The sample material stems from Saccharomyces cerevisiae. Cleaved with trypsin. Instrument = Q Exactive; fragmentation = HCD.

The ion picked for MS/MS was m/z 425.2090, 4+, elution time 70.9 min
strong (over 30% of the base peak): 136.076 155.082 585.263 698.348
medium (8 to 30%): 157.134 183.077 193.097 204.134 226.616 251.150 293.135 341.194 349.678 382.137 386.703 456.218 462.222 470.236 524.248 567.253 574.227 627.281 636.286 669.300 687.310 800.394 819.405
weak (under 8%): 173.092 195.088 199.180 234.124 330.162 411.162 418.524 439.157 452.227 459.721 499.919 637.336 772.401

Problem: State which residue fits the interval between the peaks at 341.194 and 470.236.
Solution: The residue matching the gap of 129.042 is glutamate (E), residue mass 129.043.

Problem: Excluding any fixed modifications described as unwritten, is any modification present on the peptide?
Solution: Yes, the following: deamidation on N11.

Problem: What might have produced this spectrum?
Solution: EALLHTDGYIN[+0.9840]EHGK (confidence 0.99)

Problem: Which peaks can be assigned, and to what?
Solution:
- 136.076: Imm-Y
- 173.092: a2
- 183.077: b2-H2O
- 195.088: internal-HG
- 204.134: y2
- 226.616: y4-H2O^2
- 251.150: internal-LH
- 293.135: y5^2
- 341.194: y3
- 349.678: y6^2
- 382.137: internal-N[+0.9840]EH
- 411.162: internal-HTDG
- 439.157: internal-N[+0.9840]EHG
- 452.227: y4-H2O
- 459.721: y8^2
- 462.222: y12^3
- 470.236: y4
- 499.919: y13^3
- 567.253: y5-H2O
- 585.263: y5
- 627.281: y11-H2O^2
- 636.286: y11^2
- 698.348: y6
- 819.405: b8-H2O

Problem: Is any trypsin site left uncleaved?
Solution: There are none.

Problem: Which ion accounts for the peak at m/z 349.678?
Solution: The ion at m/z 349.678 is y6^2, corresponding to the last 6 residues (INEHGK), charge 2+.

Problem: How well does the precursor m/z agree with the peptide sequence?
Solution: Calculation gives m/z 425.2087, hence an error of +0.7 ppm.

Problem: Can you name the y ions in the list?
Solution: y2, y3, y4, y5, y6, y8, y11, y12 and y13.